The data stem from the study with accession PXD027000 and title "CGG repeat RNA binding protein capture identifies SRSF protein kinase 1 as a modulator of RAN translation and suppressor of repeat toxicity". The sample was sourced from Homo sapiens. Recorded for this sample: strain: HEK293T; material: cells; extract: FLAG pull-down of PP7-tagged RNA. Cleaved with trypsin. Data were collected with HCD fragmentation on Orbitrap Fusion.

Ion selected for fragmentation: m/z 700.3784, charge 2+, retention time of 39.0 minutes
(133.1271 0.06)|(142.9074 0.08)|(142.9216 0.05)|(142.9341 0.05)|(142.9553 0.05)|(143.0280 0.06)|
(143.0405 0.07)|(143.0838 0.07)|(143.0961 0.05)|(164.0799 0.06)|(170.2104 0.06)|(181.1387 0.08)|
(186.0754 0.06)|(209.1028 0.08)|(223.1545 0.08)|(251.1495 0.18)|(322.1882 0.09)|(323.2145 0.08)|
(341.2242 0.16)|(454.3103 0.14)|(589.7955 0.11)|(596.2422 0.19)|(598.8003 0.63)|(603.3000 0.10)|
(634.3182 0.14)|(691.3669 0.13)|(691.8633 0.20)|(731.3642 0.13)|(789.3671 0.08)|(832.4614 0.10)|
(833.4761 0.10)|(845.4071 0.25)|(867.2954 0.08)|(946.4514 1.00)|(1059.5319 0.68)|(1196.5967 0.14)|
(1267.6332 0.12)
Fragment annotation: 181.1387 -> y1, 603.3000 -> y4, 731.3642 -> y5, 845.4071 -> y6, 946.4514 -> y7, 1059.5319 -> y8, 1196.5967 -> y9, 598.8003 -> y9(2+), 1267.6332 -> y10, 634.3182 -> y10(2+), 341.2242 -> b3, 454.3103 -> b4, 589.7955 -> y9-H2O(2+), 323.2145 -> b3-H2O, 691.3669 -> p-H2O(2+), 691.8633 -> p-NH3(2+), 209.1028 -> int(AH), 223.1545 -> int(HL-CO), 251.1495 -> int(HL), 322.1882 -> int(AHL)
Peptide call: K[Label:2H(4)]AHLTNQYMQR[Label:13C(6)]
Chance of being right: 0.99
PTMs: a SILAC label on K1 and a heavy SILAC label on R11
Elemental formula: C53[13C]6H92[2H]4N20O17S
Error: -0.9 ppm
Cleavages seen: 8 of 10
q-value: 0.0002
Neutral mass: 1398.742 Da